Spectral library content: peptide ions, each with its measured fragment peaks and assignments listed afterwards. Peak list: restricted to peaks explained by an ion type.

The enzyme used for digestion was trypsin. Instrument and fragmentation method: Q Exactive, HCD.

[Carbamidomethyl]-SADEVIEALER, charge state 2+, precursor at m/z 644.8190
102.055: 19 imm(E)
117.066: 58 a1
145.061: 8 b1
157.134: 8 int AL-CO
175.119: 35 y1
185.128: 6 int AL
188.103: 91 a2
198.087: 25 b2-H2O
216.098: 53 b2
245.076: 18 int DE
304.161: 11 y2
331.124: 42 b3
344.144: 15 int DEV
417.247: 9 y3
432.173: 8 a4
460.167: 52 b4
488.283: 29 y4
559.234: 18 b5
617.325: 49 y5
730.409: 100 y6
829.478: 46 y7
958.522: 28 y8
1073.547: 90 y9
1144.584: 10 y10
Probability: 0.90

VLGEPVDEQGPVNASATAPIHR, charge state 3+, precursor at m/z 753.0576
169.133: 12 int PV-CO
175.119: 22 y1
185.165: 71 a2
186.087: 10 int QG
187.072: 12 int GE
197.128: 9 int PV
213.159: 51 b2
270.181: 31 b3
300.155: 8 int LGE
312.154: 8 int PVD
371.230: 19 a4
399.223: 32 b4
441.197: 8 int EPVD
522.315: 53 y4
569.253: 13 int PVDEQ
593.353: 23 y5
595.346: 10 b6
626.277: 11 int PVDEQG
645.848: 10 y13^2
694.400: 41 y6
765.436: 31 y7
774.403: 9 y15^2
831.913: 13 y16^2
852.469: 53 y8
920.975: 11 y18-H2O^2
921.465: 24 y18-NH3^2
923.507: 22 y9
929.974: 100 y18^2
1014.498: 11 y20-NH3^2
1023.007: 38 y20^2
1024.493: 17 b10
1037.547: 25 y10
1233.675: 13 y12
1290.692: 19 y13
Probability: 0.99

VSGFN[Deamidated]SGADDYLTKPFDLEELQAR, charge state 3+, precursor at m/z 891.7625
187.108: 18 b2
226.118: 28 b3-H2O
230.150: 12 int TK
244.129: 14 b3
407.155: 8 int SGFN[Deamidated]
609.313: 13 y10^2
673.353: 12 y11^2
745.375: 9 y6
780.430: 9 y13^2
810.721: 13 y21^3
858.475: 16 y7
861.957: 14 y14^2
919.480: 15 y15^2
973.494: 12 y8
976.986: 18 y16^2
1012.509: 11 y17^2
1041.015: 45 y18^2
1084.534: 31 y19^2
1133.537: 19 y20-NH3^2
1142.043: 100 y20^2
1215.578: 11 y21^2
1217.617: 90 y10
1244.096: 24 y22^2
1287.618: 19 y23^2
1345.713: 10 y11
1446.756: 13 y12
Probability: 0.99